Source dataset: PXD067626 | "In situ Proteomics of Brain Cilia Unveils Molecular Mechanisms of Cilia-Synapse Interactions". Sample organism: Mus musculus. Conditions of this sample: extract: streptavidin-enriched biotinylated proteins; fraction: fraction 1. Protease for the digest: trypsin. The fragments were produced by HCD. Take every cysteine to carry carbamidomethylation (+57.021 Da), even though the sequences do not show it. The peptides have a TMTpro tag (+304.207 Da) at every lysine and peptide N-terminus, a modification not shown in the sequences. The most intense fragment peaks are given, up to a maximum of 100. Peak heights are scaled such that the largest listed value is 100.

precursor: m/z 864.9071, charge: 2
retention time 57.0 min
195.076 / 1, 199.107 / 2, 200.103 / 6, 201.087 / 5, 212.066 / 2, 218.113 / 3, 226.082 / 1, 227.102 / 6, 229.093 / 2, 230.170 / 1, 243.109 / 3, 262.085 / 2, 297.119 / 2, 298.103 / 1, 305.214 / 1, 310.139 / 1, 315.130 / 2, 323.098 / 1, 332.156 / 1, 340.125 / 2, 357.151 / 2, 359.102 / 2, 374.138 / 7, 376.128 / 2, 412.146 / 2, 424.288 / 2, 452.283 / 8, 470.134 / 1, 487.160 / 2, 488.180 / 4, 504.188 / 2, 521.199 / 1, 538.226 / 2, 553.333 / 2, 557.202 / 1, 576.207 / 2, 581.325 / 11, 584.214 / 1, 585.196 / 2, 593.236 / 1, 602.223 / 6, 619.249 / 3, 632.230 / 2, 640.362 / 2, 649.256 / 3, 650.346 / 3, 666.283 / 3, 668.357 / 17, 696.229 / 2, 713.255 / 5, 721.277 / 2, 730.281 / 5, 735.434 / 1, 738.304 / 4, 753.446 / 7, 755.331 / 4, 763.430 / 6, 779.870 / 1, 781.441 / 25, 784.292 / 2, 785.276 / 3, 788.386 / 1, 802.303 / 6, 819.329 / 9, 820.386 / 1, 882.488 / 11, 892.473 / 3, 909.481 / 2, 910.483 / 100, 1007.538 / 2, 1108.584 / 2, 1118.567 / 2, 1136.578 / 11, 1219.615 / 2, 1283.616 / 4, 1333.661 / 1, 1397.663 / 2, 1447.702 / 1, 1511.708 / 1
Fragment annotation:
m/z 218.113: y2 +QA
m/z 332.156: y3 +N
m/z 593.236: y5 +M(ox)N
m/z 819.329: y7 +PE
m/z 452.283: b1 +F
m/z 581.325: b2 +E
m/z 668.357: b3 +S
m/z 781.441: b4 +L
m/z 910.483: b5 +E
m/z 1007.538: b6 +P
m/z 1136.578: b7 +E
m/z 1283.616: b8 +M(ox)
m/z 1397.663: b9 +N
m/z 1511.708: b10 +N
m/z 200.103: y2-H2O
m/z 201.087: y2-NH3
m/z 315.130: y3-NH3
m/z 576.207: y5-NH3
m/z 755.331: y7-CH4SO
m/z 802.303: y7-NH3
m/z 650.346: b3-H2O
m/z 763.430: b4-H2O
m/z 892.473: b5-H2O
m/z 1118.567: b7-H2O
m/z 1219.615: b8-CH4SO
m/z 1333.661: b9-CH4SO
m/z 1447.702: b10-CH4SO
m/z 424.288: a1
m/z 553.333: a2
m/z 640.362: a3
m/z 753.446: a4
m/z 882.488: a5
m/z 1108.584: a7
m/z 199.107: int EP-CO
m/z 227.102: int EP
m/z 229.093: int NN
m/z 243.109: int NQ
m/z 262.085: int M(ox)N
m/z 357.151: int NNQ
m/z 374.138: int PEM(ox)
m/z 376.128: int M(ox)NN
m/z 488.180: int PEM(ox)N
m/z 504.188: int M(ox)NNQ
m/z 602.223: int PEM(ox)NN
m/z 730.281: int PEM(ox)NNQ
m/z 305.214: whole tag
Proposed sequence: FESLEPEM(ox)NNQA
Conf.: confident, 99%
Competing matches: nothing close
PTMs: oxidation on M8 | Elemental formula: C67[13C]7H114N16[15N]2O27S | Calculated monoisotopic mass: 1727.7997 Da | Mass error: -0.0 ppm | Intensity explained: 83% | From protein: Spectrin beta chain, non-erythrocytic 1 (Sptbn1, Q62261) | Protein positions: 891-902